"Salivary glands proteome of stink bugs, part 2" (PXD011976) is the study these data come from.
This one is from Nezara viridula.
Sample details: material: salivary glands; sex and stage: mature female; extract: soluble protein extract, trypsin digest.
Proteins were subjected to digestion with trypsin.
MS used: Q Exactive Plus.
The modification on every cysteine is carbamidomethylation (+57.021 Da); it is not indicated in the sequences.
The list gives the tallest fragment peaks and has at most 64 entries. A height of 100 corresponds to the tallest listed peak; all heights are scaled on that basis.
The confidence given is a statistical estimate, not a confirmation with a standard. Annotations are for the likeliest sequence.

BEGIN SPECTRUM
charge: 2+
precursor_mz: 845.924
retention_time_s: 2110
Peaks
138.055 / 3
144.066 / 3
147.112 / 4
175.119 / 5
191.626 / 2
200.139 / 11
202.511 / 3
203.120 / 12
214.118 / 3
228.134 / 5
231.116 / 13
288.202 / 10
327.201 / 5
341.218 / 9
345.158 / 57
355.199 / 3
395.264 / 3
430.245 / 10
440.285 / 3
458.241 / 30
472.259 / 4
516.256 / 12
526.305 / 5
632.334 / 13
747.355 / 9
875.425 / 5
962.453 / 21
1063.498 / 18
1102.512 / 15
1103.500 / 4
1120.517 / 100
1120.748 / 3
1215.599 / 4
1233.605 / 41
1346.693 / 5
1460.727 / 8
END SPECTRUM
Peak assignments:
175.119: y1 +R
288.202: y2 +L
632.334: y5 +SQE
747.355: y6 +D
875.425: y7 +Q
962.453: y8 +S
1063.498: y9 +T
1120.517: y10 +G
1233.605: y11 +L
1346.693: y12 +L
1460.727: y13 +N
231.116: b2 +MV
345.158: b3 +N
458.241: b4 +L
1102.512: y10-H2O
1103.500: y10-NH3
1215.599: y11-H2O
203.120: a2
430.245: a4
200.139: int NL-CO
214.118: int VN
228.134: int NL
327.201: int VNL
341.218: int NLL
440.285: int VNLL
Rank 1: MVNLLGTSQDSQELR
Match confidence: almost certain, 99%
Close rivals: nothing close
PTMs: none
Calculated monoisotopic mass: 1689.8356 Da
Share of listed intensity explained: 90%
Cleavages seen: 11 of 14
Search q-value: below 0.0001
Protein match: Uncharacterized protein (NEZAVI_LOCUS5408, A0A9P0EDX4)
Protein positions: 43-57
Protein's organism: Nezara viridula
Precursor neutral mass: 1689.833 Da